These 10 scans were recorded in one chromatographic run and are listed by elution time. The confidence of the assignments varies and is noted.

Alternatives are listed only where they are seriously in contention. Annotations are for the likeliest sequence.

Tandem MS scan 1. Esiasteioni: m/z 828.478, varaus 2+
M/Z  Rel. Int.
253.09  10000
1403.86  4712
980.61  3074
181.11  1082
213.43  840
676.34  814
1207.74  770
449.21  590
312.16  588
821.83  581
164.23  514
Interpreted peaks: 253.09: b2; 312.16: int. DPV; 449.21: b4; 676.34: b6; 980.61: y10; 1207.74: y12; 1403.86: y14
Sequence: HDPVVQPVLGSGPILK [low, 60%]
Observed mass: 1654.941 Da

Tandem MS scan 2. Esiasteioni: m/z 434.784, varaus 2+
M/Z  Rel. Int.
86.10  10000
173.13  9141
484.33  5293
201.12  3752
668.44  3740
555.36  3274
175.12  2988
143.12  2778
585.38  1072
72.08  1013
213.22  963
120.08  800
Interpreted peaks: 72.08: Imm-V; 86.10: Imm-L/I; 173.13: a2; 175.12: y1; 201.12: b2; 484.33: y4; 555.36: y5; 668.44: y6
Sequence: SLLAPLVR [very high, 99%]
Bonds covered: 4 of 7; Observed mass: 867.553 Da

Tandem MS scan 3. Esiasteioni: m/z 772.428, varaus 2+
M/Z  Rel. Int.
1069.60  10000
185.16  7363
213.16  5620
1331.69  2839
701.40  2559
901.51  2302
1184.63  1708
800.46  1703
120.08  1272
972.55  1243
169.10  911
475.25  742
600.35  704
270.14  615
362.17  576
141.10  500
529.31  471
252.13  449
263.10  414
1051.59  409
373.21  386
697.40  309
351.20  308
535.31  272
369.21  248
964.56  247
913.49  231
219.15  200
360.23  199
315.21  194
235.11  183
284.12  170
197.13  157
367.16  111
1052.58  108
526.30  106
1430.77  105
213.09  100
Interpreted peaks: 120.08: Imm-F; 141.10: int. PA-CO; 169.10: int. PA; 185.16: a2; 197.13: int. PV; 213.09: int. DP; 213.16: b2; 235.11: int. FD-CO; 252.13: int. PAT-H2O; 263.10: int. FD; 270.14: int. PAT; 284.12: int. DPA; 351.20: y7^2; 360.23: b3; 362.17: int. VFD; 369.21: int. PATV; 373.21: y4; 475.25: b4; 526.30: y11-H2O^2; 529.31: y5; 535.31: y11^2; 600.35: y6; 701.40: y7; 800.46: y8; 901.51: y9; 972.55: y10; 1051.59: y11-H2O; 1052.58: y11-NH3; 1069.60: y11; 1184.63: y12; 1331.69: y13; 1430.77: y14
Sequence: IVFDPATVTARPVAS [very high, 99%]
Bonds covered: 11 of 14; Observed mass: 1542.841 Da

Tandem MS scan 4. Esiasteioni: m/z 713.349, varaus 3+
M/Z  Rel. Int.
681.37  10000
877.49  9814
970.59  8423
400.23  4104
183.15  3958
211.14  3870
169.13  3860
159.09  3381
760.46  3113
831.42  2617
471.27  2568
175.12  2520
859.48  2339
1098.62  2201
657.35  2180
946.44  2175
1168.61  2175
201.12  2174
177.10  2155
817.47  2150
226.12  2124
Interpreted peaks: 159.09: Imm-W; 175.12: y1; 177.10: a2; 400.23: y3; 471.27: y4; 657.35: y5; 859.48: b8; 946.44: y8
Sequence: GFIKVDQAFDADSSWAPQR [high, 90%]
Bonds covered: 6 of 18; Observed mass: 2137.025 Da
Probable second peptide in the scan: RPVVNDPVYGAPIVTSLVNK/3 at m/z 713.40, with 681.37: b6; 760.46: y7; 877.49: b8; 970.59: y9; 1168.61: b11

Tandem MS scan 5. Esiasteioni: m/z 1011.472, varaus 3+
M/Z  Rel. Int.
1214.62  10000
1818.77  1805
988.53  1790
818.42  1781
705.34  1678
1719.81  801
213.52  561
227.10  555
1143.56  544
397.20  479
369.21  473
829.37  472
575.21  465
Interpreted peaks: 227.10: int. PE; 575.21: b5; 705.34: y6; 818.42: y7; 988.53: y9; 1214.62: y11; 1818.77: b18
Sequence: GTDDWTSAGVVSHGEYGVPEGLISSC(+57.02)PVR [low, 60%]
Observed mass: 3031.394 Da

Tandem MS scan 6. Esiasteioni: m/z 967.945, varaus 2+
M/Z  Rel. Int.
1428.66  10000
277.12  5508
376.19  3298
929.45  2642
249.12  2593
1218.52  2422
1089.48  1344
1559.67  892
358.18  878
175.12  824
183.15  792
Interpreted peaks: 175.12: y1; 249.12: a2; 277.12: b2; 358.18: b3-H2O; 376.19: b3; 929.45: y8; 1089.48: y9; 1218.52: y10; 1428.66: y12
Sequence: EFVMPLEC(+57.02)PEC(+57.02)GTPLR [high, 90%]
Bonds covered: 7 of 15; Observed mass: 1933.875 Da

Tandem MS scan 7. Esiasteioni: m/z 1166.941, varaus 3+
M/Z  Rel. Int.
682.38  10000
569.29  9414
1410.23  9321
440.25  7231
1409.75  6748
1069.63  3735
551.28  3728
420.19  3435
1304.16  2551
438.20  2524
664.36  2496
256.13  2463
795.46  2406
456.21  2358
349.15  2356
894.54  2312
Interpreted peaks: 256.13: int. GPT; 551.28: b6-H2O; 569.29: b6; 664.36: b7-H2O; 682.38: b7; 795.46: b8; 894.54: b9; 1069.63: y11
Sequence: LEGPTAIIVSTGQGGTDFDRVEADTIVVAVGASPR [low, 60%]
Observed mass: 3497.801 Da

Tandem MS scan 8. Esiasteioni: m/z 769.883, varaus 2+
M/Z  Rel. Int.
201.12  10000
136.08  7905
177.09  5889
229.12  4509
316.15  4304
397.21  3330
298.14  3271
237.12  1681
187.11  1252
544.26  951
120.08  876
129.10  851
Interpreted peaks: 136.08: Imm-Y; 177.09: y2; 187.11: int. SV; 201.12: a2; 229.12: b2; 298.14: b3-H2O; 316.15: b3; 397.21: b4-H2O; 544.26: b5
Sequence: DISVEIVNVETYTG [high, 90%]
Bonds covered: 4 of 13; Observed mass: 1537.751 Da

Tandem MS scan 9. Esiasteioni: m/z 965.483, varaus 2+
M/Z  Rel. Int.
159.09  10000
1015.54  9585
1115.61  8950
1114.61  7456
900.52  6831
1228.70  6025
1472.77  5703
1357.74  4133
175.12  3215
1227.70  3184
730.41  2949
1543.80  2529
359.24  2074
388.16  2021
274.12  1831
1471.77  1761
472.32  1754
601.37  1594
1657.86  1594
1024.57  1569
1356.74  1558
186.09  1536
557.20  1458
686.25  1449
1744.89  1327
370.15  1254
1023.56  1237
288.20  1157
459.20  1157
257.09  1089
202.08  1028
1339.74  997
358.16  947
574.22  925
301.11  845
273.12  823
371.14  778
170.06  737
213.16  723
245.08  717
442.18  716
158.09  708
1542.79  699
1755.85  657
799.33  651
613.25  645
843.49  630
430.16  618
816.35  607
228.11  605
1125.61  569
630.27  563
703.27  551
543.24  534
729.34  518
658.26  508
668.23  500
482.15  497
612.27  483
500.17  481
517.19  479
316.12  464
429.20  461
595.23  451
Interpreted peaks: 158.09: y1-NH3; 159.09: Imm-W; 175.12: y1; 186.09: int. NA; 202.08: int. SN; 213.16: int. LV; 245.08: int. DE; 274.12: b2; 288.20: y2; 301.11: int. NAD; 316.12: int. ADE; 358.16: int. DEL; 359.24: y3; 370.15: b3-H2O; 371.14: b3-NH3; 388.16: b3; 429.20: int. ADEL; 430.16: int. NADE; 442.18: b4-NH3; 459.20: b4; 472.32: y4; 557.20: b5-NH3; 574.22: b5; 601.37: y5; 686.25: b6-NH3; 703.27: b6; 730.41: y6; 799.33: b7-NH3; 816.35: b7; 843.49: y7; 900.52: y8; 1015.54: y9; 1114.61: y10; 1115.61: y10 M+1; 1227.70: y11; 1356.74: y12; 1471.77: y13; 1542.79: y14; 1755.85: b16
Sequence: WSNADELVDGIEELAIR [very high, 99%]
Bonds covered: 15 of 16; Observed mass: 1928.951 Da

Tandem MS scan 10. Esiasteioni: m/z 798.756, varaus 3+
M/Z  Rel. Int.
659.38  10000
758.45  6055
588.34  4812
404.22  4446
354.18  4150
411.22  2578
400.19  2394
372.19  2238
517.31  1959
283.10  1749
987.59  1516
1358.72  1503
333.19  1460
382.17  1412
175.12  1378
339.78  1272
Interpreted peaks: 175.12: y1; 283.10: b4-H2O; 333.19: y3; 372.19: a5; 382.17: b5-H2O; 400.19: b5; 404.22: y4; 411.22: int. PAIE; 517.31: y5; 588.34: y6; 659.38: y7; 758.45: y8
Sequence: EGGGVPAIELIENEDIVAALASAR [high, 90%]
Bonds covered: 8 of 23; Observed mass: 2393.246 Da

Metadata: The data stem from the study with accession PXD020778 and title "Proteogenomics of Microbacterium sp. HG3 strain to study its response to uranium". The sample under study is from Microbacterium sp. Sample conditions: strain: HG3. Proteolysis: trypsin. The instrument used was Q Exactive HF.